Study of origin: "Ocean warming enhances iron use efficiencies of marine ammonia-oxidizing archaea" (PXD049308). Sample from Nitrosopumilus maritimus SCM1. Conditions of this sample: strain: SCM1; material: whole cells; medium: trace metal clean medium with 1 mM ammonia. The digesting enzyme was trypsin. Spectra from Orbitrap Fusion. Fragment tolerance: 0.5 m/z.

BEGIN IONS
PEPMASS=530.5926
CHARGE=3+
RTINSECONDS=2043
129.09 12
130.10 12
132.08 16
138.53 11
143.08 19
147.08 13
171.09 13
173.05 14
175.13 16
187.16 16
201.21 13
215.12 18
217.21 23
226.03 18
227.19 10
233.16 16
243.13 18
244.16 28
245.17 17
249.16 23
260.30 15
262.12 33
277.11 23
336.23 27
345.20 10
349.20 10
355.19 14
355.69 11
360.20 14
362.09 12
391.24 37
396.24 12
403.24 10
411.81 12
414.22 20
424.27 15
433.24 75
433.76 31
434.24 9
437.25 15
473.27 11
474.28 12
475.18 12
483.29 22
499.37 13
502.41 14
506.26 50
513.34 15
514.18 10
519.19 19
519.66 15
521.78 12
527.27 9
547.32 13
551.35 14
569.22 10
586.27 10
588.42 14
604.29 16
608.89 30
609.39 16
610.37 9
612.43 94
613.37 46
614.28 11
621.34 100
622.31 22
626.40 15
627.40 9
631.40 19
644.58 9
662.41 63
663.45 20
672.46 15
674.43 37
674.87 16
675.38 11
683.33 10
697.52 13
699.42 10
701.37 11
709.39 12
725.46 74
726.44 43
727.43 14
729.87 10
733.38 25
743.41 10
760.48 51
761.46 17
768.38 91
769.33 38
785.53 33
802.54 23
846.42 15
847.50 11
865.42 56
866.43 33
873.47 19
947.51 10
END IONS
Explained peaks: y1 175.13 | y2-H2O 244.16 | y2 262.12 | b3 336.23 | y3 391.24 | b7++ 411.81 | y7++ 433.24 | b4 483.29 | y4 506.26 | y5-NH3 604.29 | b5 612.43 | b5 13C 613.37 | y5 621.34 | y5 13C 622.31 | b6 725.46 | b6 13C 726.44 | y6 768.38 | y6 13C 769.33 | y7 865.42 | y7 13C 866.43
Interpretation: VVHFEIPFDDESR
Posterior probability: 99%
Modifications: none; Precursor mass error: +2.4 ppm; Backbone bonds with an ion: 10 of 12; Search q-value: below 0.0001; Precursor neutral mass: 1588.756 Da